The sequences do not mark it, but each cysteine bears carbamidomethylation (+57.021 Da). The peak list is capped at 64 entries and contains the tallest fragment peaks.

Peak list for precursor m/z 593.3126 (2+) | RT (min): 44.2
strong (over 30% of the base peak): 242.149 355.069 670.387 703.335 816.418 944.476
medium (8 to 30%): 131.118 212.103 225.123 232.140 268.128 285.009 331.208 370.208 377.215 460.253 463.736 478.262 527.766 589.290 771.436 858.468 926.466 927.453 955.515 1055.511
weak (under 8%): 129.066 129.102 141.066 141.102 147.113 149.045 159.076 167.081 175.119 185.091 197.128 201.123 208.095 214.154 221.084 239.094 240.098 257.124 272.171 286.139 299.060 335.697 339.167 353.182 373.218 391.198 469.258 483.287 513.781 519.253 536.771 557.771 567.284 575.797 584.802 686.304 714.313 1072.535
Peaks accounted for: 175.119 y1+ +R, 232.140 y2+ +G, 331.208 y3+ +V, 460.253 y4+ +E, 589.290 y5+ +E, 703.335 y6+ +N, 816.418 y7+ +L, 944.476 y8+ +Q, 1072.535 y9+ +Q, 536.771 y9++, 242.149 b2+ +IQ, 370.208 b3+ +Q, 483.287 b4+ +L, 686.304 y6-NH3+, 926.466 y8-H2O+, 927.453 y8-NH3+, 463.736 y8-H2O++, 1055.511 y9-NH3+, 527.766 y9-H2O++, 225.123 b2-NH3+, 353.182 b3-NH3+, 214.154 a2+, 584.802 parent-NH3++, 257.124 int. QQ, 268.128 int. EVG-H2O, 286.139 int. EVG
Ranked matches:
#1 IQQLNEEVGR, probability 99%
Mods: none; Formula: C49H84N16O18; Precursor error: -3.6 ppm; Explained intensity: 60%; Cleavages seen: 9 of 9; Precursor neutral mass: 1184.611 Da; Residues the ladder does not order: none
Likely co-fragmented peptide: ASAPSTPLSPTR [z=2] - 159.076 b2+, 373.218 y3+, 670.387 y6+, 771.436 y7+, 858.468 y8+, 955.515 y9+

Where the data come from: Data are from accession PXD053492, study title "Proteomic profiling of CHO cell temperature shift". The biological material was derived from Cricetulus griseus. The sample: strain: CHO-K1 (monoclonal antibody producing); material: cells; medium: SFM-II; treatment: 37 °C (no shift). The proteins had been digested by trypsin. Data were collected with HCD fragmentation on Orbitrap Eclipse.